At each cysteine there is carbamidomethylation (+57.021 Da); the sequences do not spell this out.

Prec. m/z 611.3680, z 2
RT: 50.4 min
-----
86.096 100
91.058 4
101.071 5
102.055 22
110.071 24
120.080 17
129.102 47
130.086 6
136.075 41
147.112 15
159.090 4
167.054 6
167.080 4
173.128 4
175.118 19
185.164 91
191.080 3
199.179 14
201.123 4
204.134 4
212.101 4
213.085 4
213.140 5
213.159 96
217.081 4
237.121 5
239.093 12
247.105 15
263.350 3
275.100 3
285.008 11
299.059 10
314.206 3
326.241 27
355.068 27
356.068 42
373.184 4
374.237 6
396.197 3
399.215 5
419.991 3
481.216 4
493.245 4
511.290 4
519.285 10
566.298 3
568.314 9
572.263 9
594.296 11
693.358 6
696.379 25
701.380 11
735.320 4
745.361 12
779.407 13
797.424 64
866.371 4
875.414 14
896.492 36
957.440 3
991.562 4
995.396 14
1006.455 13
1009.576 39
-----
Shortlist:
1) IVLVTGAGHGIGK (confidence 0.99)
Formula: C55H96N16O15
Error: -2.2 ppm
Intensity explained: 60%
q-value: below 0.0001
Precursor neutral mass: 1220.721 Da
Order not fixed by the main ion series: I1-V2, G6-A7, G10-I11
Matched peaks: 86.10: imm(L/I), 213.16: b2, 185.16: a2, 797.42: y9, 129.10: y1-H2O, 1009.58: y11, 896.49: y10, 326.24: b3, 696.38: y8, 110.07: imm(H), 147.11: y1, 779.41: y9-H2O, 568.31: y6, 130.09: y1-NH3, 374.24: y4, 399.22: y9++, 204.13: y2, 201.12: internal VT, 511.29: y5, 991.56: y11-H2O, 173.13: internal VT-CO, 314.21: internal LVT

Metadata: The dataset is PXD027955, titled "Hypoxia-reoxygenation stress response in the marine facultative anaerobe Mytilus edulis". The sample was sourced from Mytilus edulis. Sample conditions: material: digestive gland mitochondria; extract: phosphoprotein enrichment; treatment: normoxic control. Proteins were cut into peptides with trypsin. Recorded on Q Exactive.